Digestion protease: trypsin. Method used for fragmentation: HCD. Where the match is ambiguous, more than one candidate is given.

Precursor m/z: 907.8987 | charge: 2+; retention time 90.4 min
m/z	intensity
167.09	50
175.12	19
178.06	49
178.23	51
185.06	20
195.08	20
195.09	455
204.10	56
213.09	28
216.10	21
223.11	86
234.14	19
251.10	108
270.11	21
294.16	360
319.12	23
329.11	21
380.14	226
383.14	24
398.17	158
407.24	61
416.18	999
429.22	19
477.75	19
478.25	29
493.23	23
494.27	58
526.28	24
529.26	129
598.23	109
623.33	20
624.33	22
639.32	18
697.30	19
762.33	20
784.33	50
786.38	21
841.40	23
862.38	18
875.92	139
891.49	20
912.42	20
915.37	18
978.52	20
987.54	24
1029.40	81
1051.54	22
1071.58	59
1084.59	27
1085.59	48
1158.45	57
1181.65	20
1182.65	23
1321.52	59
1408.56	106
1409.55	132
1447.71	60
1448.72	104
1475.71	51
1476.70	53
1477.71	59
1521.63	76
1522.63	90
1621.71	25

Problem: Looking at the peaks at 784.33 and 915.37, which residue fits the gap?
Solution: Measured gap 131.04 versus residue mass 131.04: a match to methionine (M).

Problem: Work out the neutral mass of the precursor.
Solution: In daltons, 1813.783, from (m/z − 1.00728) × 2.

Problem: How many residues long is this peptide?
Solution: 17 residues.

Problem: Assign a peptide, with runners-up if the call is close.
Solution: GHVLSYEGGMSVSQC(+45.99)SK
Confidence: 0.99

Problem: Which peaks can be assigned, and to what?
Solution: 195.09 [b2], 294.16 [b3], 380.14 [int. SYE], 1409.55 [y13 isotope], 598.23 [y5], 1408.56 [y13], 1522.63 [y14 isotope], 1521.63 [y14], 407.24 [b4], 1321.52 [y12], 494.27 [b5], 1158.45 [y11], 784.33 [y7], 167.09 [a2], 383.14 [y3], 493.23 [int. LSYE], 786.38 [b7], 234.14 [y2], 697.30 [y6], 915.37 [y8], 639.32 [b6-18]

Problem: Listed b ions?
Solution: b2, b3, b4, b5 and b7.